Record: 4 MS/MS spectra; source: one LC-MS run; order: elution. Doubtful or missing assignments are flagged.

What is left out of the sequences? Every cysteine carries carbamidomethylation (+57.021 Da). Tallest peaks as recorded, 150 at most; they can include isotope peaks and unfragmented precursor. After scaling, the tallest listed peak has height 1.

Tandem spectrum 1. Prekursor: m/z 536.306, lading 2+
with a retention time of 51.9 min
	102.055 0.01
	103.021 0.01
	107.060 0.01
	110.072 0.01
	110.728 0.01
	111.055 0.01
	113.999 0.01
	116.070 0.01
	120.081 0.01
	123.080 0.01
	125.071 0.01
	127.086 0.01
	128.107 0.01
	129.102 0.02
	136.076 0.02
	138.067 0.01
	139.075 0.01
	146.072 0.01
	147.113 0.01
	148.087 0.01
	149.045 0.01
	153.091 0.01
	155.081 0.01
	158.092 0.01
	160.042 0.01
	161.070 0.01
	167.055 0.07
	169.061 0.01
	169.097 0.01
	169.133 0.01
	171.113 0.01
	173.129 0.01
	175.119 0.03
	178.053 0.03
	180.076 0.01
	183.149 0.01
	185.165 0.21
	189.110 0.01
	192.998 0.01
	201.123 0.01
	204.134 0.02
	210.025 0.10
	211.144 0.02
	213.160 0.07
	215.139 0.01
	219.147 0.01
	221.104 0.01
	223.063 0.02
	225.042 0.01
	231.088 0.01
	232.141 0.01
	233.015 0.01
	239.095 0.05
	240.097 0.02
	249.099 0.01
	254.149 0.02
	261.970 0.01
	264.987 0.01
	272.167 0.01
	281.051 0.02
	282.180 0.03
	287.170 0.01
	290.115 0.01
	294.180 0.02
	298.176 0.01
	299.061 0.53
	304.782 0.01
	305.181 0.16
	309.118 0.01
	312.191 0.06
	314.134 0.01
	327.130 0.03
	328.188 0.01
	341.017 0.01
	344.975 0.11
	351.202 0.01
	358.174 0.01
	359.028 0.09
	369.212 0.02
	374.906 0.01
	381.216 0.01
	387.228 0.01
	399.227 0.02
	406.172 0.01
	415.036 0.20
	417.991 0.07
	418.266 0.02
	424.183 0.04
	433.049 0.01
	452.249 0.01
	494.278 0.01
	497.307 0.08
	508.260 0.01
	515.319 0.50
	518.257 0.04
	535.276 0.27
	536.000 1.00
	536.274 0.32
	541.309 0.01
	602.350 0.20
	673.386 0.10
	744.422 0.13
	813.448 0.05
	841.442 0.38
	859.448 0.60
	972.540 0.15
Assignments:
147.113,y(1)
204.134,y(2)
305.181,y(3)
418.266,y(4)
515.319,y(5)
602.350,y(6)
673.386,y(7)
744.422,y(8)
859.448,y(9)
972.540,y(10)
213.160,b(2)
328.188,b(3)
399.227,b(4)
129.102,y(1)-H2O
287.170,y(3)-H2O
497.307,y(5)-H2O
841.442,y(9)-H2O
381.216,b(4)-H2O
452.249,b(5)-H2O
185.165,a(2)
183.149,int. PL-CO
211.144,int. PL
215.139,int. LT
294.180,int. PLT-H2O
298.176,int. SPL
312.191,int. PLT
369.212,int. ASPL
Putative peptide: VLS[Formyl]AASPLTGK
Estimated confidence: fairly high
Alternatives: none found
Calculated mass: 1070.5972 Da | Species: Chlamydomonas reinhardtii | Precursor neutral mass: 1070.597 Da

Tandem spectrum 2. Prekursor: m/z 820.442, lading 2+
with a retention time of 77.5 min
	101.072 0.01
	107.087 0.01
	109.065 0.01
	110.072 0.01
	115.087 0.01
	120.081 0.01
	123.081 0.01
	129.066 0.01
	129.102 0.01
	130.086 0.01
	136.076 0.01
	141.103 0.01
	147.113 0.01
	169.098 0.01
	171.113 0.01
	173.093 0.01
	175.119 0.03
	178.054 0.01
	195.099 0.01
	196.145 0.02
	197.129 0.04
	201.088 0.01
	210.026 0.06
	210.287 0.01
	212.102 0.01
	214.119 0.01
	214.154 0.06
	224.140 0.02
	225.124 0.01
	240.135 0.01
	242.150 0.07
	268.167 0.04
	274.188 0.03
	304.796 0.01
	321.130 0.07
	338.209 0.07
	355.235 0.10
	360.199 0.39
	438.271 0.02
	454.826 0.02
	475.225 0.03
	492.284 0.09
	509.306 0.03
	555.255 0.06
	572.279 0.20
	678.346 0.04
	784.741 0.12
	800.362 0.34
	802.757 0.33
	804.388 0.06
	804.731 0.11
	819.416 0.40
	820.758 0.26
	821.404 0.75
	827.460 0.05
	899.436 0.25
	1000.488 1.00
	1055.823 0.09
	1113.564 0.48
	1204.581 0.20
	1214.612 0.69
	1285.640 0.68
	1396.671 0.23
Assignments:
175.119,y(1)
360.199,y(3)
475.225,y(4)
572.279,y(5)
800.362,y(7)
899.436,y(8)
1000.488,y(9)
1113.564,y(10)
1214.612,y(11)
1285.640,y(12)
242.150,b(2)
355.235,b(3)
555.255,y(5)-NH3
224.140,b(2)-H2O
225.124,b(2)-NH3
338.209,b(3)-NH3
509.306,b(5)-H2O
101.072,a(1)
214.154,a(2)
173.093,int. AT
212.102,int. NP
214.119,int. VN
Putative peptide: QLLATITVNNPN[Deamidated]GQR
Estimated confidence: high
Alternatives: none found
Calculated mass: 1638.8689 Da | Species: Chlamydomonas reinhardtii | Precursor neutral mass: 1638.869 Da

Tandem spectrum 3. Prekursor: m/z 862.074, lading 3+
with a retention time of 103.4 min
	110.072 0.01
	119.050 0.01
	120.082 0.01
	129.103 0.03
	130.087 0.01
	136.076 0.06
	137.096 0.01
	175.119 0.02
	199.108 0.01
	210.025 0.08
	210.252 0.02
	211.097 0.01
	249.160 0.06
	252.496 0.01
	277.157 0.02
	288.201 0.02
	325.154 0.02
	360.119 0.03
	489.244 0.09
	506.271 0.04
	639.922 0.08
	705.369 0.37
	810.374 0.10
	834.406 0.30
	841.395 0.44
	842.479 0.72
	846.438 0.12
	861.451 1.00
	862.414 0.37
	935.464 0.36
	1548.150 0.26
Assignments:
175.119,y(1)
288.201,y(2)
506.271,y(3)
705.369,y(5)
834.406,y(6)
935.464,y(7)
277.157,b(2)
489.244,y(3)-NH3
249.160,a(2)
199.108,int. TP
120.082,F immonium
136.076,Y immonium
Putative peptide: YLFDKATGYTPTGSM[Oxidation]TEAQW[Dioxidation]LR
Estimated confidence: very low
Alternatives: none found
Precursor neutral mass: 2583.200 Da

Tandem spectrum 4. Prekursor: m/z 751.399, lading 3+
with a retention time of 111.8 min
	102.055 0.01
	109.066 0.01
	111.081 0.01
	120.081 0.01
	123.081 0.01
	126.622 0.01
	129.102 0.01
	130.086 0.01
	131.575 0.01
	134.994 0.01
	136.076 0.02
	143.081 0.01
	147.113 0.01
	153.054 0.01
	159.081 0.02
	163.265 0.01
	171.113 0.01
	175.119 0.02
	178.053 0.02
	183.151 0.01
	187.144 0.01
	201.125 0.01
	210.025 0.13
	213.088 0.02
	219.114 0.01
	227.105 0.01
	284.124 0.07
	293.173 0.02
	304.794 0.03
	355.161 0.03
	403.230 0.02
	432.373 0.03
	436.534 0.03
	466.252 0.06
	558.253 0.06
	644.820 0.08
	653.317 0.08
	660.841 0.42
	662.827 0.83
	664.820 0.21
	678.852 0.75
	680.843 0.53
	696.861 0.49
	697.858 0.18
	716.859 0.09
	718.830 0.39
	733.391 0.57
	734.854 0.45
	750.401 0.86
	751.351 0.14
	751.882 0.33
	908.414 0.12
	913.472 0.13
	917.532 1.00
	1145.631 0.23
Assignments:
175.119,y(1)
466.252,y(4)
917.532,y(8)
213.088,b(2)
284.124,b(3)
355.161,b(4)
908.414,b(10)
102.055,E immonium
Putative peptide: DPAAPEAAANVVEVPLQLPHGR selected as M+1
Estimated confidence: fairly high
Alternatives: none found
Calculated mass: 2250.1757 Da | Species: Chlamydomonas reinhardtii | Precursor neutral mass: 2251.175 Da (M+1 peak)

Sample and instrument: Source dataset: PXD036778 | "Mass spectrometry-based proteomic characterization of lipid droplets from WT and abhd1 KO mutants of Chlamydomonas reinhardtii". The sample originates from Chlamydomonas reinhardtii. Lipid droplets isolated by sucrose gradient flotation from French-press lysed N-starved cells, detergent and salt washed, trypsin digested, nanoLC-MS/MS on Q Exactive HF, label-free. Sample details: material: isolated lipid droplets; treatment: nitrogen starvation; genotype: abhd1-2 knockout. Enzyme used for proteolysis: trypsin. Mass spectrometer used: Q Exactive HF.